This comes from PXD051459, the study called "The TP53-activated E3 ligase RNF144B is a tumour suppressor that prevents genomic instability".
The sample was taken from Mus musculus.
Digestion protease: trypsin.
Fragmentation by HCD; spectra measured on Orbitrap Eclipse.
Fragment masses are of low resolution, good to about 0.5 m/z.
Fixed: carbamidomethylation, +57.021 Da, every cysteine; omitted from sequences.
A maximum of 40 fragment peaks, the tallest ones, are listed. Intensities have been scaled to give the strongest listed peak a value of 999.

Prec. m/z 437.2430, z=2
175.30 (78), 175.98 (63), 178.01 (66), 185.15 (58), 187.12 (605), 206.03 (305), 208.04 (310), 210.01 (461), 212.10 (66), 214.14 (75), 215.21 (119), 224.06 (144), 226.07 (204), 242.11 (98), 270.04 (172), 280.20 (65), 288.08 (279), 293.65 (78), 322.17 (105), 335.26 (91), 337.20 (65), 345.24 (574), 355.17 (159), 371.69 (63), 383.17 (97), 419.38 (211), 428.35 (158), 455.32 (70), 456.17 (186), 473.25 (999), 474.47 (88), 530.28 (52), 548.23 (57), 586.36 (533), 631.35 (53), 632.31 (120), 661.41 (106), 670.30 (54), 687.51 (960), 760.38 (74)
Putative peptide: GETLQGLR
Confidence: confident
Molecular formula: C36H64N12O13 | Share of listed intensity explained: 61% | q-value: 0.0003 | Source protein: Translation initiation factor eIF2B subunit alpha (Eif2b1, Q99LC8) | Residues: 39-46 | Measured neutral mass: 872.471 Da
Annotation: {"175.30": "y1", "345.24": "y3", "473.25": "y4", "586.36": "y5", "293.65": "y5++", "687.51": "y6", "187.12": "b2", "288.08": "b3", "455.32": "y4-H2O", "456.17": "y4-NH3", "670.30": "y6-NH3", "335.26": "y6-H2O++", "270.04": "b3-H2O", "383.17": "b4-H2O", "428.35": "precursor-H2O++"}